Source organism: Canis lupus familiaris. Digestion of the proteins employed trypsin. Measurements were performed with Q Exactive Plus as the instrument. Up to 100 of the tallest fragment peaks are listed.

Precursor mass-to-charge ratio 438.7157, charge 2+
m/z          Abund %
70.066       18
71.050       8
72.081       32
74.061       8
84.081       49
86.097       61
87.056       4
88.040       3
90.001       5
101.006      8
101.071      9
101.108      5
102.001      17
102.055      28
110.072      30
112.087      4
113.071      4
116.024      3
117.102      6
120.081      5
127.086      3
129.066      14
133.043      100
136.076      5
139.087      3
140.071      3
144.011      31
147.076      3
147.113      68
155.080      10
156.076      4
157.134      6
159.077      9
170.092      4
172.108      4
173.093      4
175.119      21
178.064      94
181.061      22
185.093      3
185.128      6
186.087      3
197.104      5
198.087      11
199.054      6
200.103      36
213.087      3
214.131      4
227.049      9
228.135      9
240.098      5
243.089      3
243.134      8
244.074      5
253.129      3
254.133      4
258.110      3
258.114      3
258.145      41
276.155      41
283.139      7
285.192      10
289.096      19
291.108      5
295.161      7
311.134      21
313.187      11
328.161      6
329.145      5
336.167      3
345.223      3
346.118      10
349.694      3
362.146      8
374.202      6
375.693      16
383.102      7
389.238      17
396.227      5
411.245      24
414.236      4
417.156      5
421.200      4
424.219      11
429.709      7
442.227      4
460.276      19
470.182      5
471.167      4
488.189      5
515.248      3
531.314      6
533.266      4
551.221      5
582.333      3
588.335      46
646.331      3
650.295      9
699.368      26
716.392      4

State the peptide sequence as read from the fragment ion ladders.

At charge 2+, a precursor m/z of 438.7157 gives a neutral mass of 875.417 Da.

Series: y; read from: C-terminus; start: water plus a proton (19.018):
y1 147.113: +128.095 = K
y2 276.155: +129.042 = E
y3 389.238: +113.083 = L/I
y4 460.276: +71.038 = A
y5 531.314: +71.038 = A
y6 588.335: +57.021 = G
y7 716.392: +128.057 = Q
MH+ exceeds the last y ion by 160.03, corresponding to C(+57.02)

b ions read from the N-terminal end; the starting point is a proton (1.007):
b2 289.096: +288.089 = a gap that fits C(+57.02) + Q (order open)
b3 346.118: +57.022 = G
b4 417.156: +71.038 = A
b5 488.189: +71.033 = A
Remaining mass between the last b ion and MH+ - H2O: 370.22 = a gap that this step does not resolve

We match the spectrum to C(+57.02)QGAALEK, calculated mass 875.417 Da. Caveat: nothing in these steps tells L from I.

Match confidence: high
Peak annotations:
84.081	imm K-17
86.097	imm L/I
101.071	imm Q
101.108	imm K
102.055	imm E
133.043	a1
147.113	y1
200.103	internal GAA
258.145	y2-18
276.155	y2
289.096	b2
313.187	internal GAAL
328.161	internal QGAA
346.118	b3
349.694	y7-18^2+
389.238	y3
417.156	b4
429.709	precursor-18^2+
460.276	y4
470.182	b5-18
471.167	b5-17
488.189	b5
531.314	y5
588.335	y6
699.368	y7-17
716.392	y7